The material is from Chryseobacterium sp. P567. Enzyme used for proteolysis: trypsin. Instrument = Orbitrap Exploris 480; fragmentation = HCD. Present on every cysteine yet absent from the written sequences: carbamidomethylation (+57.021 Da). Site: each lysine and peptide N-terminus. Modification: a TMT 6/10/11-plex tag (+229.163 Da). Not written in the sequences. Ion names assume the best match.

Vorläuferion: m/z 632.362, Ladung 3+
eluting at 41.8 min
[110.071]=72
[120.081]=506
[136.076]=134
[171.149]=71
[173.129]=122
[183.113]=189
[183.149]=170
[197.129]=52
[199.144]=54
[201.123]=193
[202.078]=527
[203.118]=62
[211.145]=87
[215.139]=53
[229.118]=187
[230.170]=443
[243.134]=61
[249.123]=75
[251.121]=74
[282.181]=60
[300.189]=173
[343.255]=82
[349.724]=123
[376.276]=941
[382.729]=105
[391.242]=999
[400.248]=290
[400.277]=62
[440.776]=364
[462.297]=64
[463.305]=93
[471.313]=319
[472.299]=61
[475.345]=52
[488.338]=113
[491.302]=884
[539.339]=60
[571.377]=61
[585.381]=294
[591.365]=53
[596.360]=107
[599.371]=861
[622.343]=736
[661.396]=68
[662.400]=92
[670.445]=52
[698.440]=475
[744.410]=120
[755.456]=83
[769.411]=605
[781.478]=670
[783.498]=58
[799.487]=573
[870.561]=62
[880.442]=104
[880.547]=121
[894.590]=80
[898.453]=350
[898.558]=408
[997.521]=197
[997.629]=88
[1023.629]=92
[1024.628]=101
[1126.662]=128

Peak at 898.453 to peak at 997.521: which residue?
Spacing 99.068 -> valine (V), residue mass 99.068.

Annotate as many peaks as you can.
{"376.276": "y1+ +K", "491.302": "y2+ +D", "622.343": "y3+ +M", "769.411": "y4+ +F", "898.453": "y5+ +E", "997.521": "y6+ +V", "343.255": "b1+ +L", "400.277": "b2+ +G", "471.313": "b3+ +A", "599.371": "b4+ +Q", "698.440": "b5+ +V", "799.487": "b6+ +T", "898.558": "b7+ +V", "997.629": "b8+ +V", "1126.662": "b9+ +E", "880.442": "y5-H2O+", "781.478": "b6-H2O+", "880.547": "b7-H2O+", "571.377": "a4+", "670.445": "a5+", "870.561": "a7+", "171.149": "int(VV-CO)", "173.129": "int(VT-CO)", "183.113": "int(VT-H2O)", "199.144": "int(VV)", "201.123": "int(VT)", "229.118": "int(VE)", "282.181": "int(VTV-H2O)", "300.189": "int(VTV)", "120.081": "imm(F)", "230.170": "intact tag"}

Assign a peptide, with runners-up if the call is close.
#1 LGAQVTVVEFMDK: confident, 99%